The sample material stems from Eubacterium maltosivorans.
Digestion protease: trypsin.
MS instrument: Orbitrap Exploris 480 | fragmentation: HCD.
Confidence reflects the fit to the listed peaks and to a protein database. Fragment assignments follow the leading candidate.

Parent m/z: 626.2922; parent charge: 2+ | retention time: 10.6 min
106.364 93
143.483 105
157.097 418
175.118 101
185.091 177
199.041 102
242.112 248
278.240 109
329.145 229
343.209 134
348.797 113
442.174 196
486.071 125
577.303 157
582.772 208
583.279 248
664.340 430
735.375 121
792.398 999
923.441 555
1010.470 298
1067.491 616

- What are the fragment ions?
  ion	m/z
a2	157.097
y1	175.118
b2	185.091
b3	242.112
b4	329.145
y3	343.209
b5-H2O	442.174
y5	577.303
y12++	582.772
y12++ 13C	583.279
y6	664.340
y7	735.375
y8	792.398
y9	923.441
y10	1010.470
y11	1067.491

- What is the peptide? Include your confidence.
  SPGSMGASAYPAR (confident)

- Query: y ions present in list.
  y1, y3, y5, y6, y7, y8, y9, y10, y11 and y12.

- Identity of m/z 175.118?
  The annotation at m/z 175.118 is y1, which stands for the last residue (R), charge 1+.

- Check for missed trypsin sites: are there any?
  None present.